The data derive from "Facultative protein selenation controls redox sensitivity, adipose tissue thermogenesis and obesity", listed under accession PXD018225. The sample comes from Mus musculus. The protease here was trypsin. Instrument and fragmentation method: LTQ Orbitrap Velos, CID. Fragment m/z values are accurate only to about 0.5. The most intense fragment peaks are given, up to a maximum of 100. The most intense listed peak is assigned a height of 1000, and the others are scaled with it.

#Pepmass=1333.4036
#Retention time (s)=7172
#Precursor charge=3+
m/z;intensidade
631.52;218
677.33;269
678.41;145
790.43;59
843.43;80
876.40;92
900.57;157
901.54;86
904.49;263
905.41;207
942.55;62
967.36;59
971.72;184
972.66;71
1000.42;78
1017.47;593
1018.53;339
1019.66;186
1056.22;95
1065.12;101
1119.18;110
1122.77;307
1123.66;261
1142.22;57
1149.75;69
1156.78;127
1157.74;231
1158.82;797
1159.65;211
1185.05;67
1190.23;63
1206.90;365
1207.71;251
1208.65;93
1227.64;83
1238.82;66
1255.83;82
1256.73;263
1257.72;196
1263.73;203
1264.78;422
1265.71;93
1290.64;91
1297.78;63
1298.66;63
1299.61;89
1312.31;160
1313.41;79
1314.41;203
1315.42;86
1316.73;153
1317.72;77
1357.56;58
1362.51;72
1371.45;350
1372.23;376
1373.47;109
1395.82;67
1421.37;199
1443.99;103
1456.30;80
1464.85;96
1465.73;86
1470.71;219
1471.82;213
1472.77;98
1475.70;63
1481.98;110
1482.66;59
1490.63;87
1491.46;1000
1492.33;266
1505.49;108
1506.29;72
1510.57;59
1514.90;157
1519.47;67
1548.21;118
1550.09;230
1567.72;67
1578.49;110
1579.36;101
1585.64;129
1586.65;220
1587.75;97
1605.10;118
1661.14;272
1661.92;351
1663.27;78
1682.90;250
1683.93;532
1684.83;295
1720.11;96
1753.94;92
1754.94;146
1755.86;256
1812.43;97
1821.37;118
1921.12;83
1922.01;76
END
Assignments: y4 at 631.52; y6 +PD at 843.43; y7 +G at 900.57; y8 +A at 971.72; y10 +SV at 1157.74; y11 +V at 1256.73; y13 +VD at 1470.71; y15 +PD at 1682.90; y16 +A at 1753.94; y17++ +K[TMT6plex] at 1056.22; y20++ +TSL at 1206.90; y28++ at 1605.10; y32++ at 1821.37; b4 at 677.33; b5 +L at 790.43; b13 at 1586.65; b17++ at 1122.77; b18++ +A at 1158.82; b21++ +PDV at 1314.41; b23++ +DV at 1421.37; b24++ +S at 1464.85; b26++ +VA at 1550.09; b27++ +G at 1578.49; b30++ +PDA at 1720.11; b31++ +A at 1755.86; y11-H2O at 1238.82; y14-H2O at 1567.72; b7-H2O at 1000.42; b18-H2O++ at 1149.75; b25-H2O++ at 1505.49; b22++ or y12 at 1371.45; b4 isotope at 678.41; y7 isotope at 901.54; y8 isotope at 972.66; y11 isotope at 1257.72; b13 isotope at 1587.75
Suggested sequence: [TMT6plex]-QGFDLN[Deamidated]IPGGEIDTSLK[TMT6plex]APDVDVSVAGPDAALK[TMT6plex]
Posterior probability: 0.40
Close rivals: [TMT6plex]-QGFDLNIPGGEIDTSLK[TMT6plex]APDVDVSVAGPDAALK[TMT6plex] selected as M+1, 0.10
Neutral mass: 3997.189 Da